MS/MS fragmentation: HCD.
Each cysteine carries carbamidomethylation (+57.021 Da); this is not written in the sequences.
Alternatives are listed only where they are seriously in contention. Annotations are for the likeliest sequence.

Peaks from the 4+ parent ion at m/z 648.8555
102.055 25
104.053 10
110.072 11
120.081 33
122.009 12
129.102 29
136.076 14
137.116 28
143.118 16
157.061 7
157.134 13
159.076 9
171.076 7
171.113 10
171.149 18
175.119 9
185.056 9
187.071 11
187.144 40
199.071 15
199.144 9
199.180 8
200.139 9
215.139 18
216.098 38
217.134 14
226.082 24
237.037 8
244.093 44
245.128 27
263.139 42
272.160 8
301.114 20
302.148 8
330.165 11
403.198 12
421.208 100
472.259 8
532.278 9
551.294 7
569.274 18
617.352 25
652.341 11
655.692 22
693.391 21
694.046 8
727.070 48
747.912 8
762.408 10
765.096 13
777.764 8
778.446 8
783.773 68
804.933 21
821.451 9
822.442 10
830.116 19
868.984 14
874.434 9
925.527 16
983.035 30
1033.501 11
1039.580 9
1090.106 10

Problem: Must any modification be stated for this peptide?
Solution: Negative.

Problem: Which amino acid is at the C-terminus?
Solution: R, that is, arginine.

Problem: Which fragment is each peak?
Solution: 175.119 is y1 +R; 551.294 is y4 +FTQ; 652.341 is y5 +T; 532.278 is y9²⁺; 747.912 is y12²⁺ +FRK; 804.933 is y13²⁺ +N; 868.984 is y14²⁺ +K; 925.527 is y15²⁺ +L; 617.352 is y15³⁺; 983.035 is y16²⁺ +D; 655.692 is y16³⁺; 1039.580 is y17²⁺ +I; 693.391 is y17³⁺; 1090.106 is y18²⁺ +T; 727.070 is y18³⁺; 783.773 is y20³⁺ +GL; 244.093 is b2 +NE; 301.114 is b3 +G; 226.082 is b2-H2O; 216.098 is a2; 143.118 is internal-GL-CO; 159.076 is internal-EG-CO; 171.113 is internal-GL; 187.071 is internal-EG; 187.144 is internal-LT-CO; 215.139 is internal-LT; 272.160 is internal-GLT; 330.165 is internal-TID; 102.055 is immonium E; 120.081 is immonium F

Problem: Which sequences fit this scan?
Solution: NEGLTIDLKNFRKPGEKTFTQR 99%

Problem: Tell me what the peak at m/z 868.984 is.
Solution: The peak at m/z 868.984 is assigned to y14²⁺, which represents the last 14 residues (KNFRKPGEKTFTQR), charge 2+.